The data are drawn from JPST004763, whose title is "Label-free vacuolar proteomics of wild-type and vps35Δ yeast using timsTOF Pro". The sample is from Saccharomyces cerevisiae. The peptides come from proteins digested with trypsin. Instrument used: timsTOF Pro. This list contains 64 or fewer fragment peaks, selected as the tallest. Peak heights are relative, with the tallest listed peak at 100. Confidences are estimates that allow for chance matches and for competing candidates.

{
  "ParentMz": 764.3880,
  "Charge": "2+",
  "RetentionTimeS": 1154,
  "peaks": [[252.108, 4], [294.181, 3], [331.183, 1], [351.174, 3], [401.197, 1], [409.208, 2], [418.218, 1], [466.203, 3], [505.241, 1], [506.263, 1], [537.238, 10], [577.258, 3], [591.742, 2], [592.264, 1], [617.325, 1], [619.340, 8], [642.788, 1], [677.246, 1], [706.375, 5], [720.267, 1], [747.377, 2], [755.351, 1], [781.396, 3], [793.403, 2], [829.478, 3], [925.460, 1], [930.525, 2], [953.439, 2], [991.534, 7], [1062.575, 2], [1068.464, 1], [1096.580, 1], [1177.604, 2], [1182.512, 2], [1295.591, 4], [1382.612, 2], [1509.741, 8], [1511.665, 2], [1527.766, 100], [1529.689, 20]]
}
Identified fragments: prec (1527.77), b5 (537.24), y8 (991.53), b2 (252.11), y6 (781.40), b4 (466.20), b3 (351.17), y9 (1062.58), y10 (1177.60), b7 (747.38)
What it could be:
* HNVDAPIPNFFTR, 90%
Modified residues: none; Formula: C70H102N20O19; Calculated mass: 1526.7630 Da; Share of listed intensity explained: 61%; Protein match: Vacuolar amino acid transporter 3 (AVT3, P36062); Neutral mass: 1526.761 Da